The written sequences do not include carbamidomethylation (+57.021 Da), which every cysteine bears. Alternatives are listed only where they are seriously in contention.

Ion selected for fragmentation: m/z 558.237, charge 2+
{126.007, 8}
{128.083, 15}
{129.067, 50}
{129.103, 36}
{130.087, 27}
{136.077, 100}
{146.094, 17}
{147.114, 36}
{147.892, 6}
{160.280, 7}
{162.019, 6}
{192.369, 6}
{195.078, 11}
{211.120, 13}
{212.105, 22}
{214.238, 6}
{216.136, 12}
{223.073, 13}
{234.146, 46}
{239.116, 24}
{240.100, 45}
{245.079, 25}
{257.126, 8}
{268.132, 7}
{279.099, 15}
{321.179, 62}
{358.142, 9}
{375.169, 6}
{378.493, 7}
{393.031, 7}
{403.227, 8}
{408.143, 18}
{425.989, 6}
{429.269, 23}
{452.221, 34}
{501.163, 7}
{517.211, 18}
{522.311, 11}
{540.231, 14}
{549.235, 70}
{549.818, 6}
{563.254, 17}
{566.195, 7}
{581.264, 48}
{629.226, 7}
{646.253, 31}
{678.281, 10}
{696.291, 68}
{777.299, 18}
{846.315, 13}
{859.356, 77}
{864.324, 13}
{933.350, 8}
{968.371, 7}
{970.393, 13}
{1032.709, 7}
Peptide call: QQYDEMSSK
Estimated confidence: very strong, 99%
Modifications: none | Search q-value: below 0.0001 | Observed mass: 1114.459 Da
Assignments:
{126.007, 8} "n/a"
{128.083, 15} "n/a"
{129.067, 50} "n/a"
{129.103, 36} "y1-18"
{130.087, 27} "y1-17"
{136.077, 100} "immonium Y"
{146.094, 17} "n/a"
{147.114, 36} "y1"
{147.892, 6} "n/a"
{160.280, 7} "n/a"
{162.019, 6} "n/a"
{192.369, 6} "n/a"
{195.078, 11} "n/a"
{211.120, 13} "n/a"
{212.105, 22} "n/a"
{214.238, 6} "n/a"
{216.136, 12} "y2-18"
{223.073, 13} "n/a"
{234.146, 46} "y2"
{239.116, 24} "b2-18"
{240.100, 45} "b2-17"
{245.079, 25} "int. DE"
{257.126, 8} "b2"
{268.132, 7} "n/a"
{279.099, 15} "int. YD"
{321.179, 62} "y3"
{358.142, 9} "n/a"
{375.169, 6} "n/a"
{378.493, 7} "n/a"
{393.031, 7} "n/a"
{403.227, 8} "n/a"
{408.143, 18} "int. YDE"
{425.989, 6} "n/a"
{429.269, 23} "n/a"
{452.221, 34} "y4"
{501.163, 7} "n/a"
{517.211, 18} "b4-18"
{522.311, 11} "n/a"
{540.231, 14} "n/a"
{549.235, 70} "precursor-18^2"
{549.818, 6} "n/a"
{563.254, 17} "y5-18"
{566.195, 7} "n/a"
{581.264, 48} "y5"
{629.226, 7} "n/a"
{646.253, 31} "b5-18"
{678.281, 10} "y6-18"
{696.291, 68} "y6"
{777.299, 18} "b6-18"
{846.315, 13} "n/a"
{859.356, 77} "y7"
{864.324, 13} "b7-18"
{933.350, 8} "n/a"
{968.371, 7} "n/a"
{970.393, 13} "y8-17"
{1032.709, 7} "n/a"

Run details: Enzymatic digestion was performed using trypsin. Recorded with HCD fragmentation (instrument: Orbitrap Exploris 480).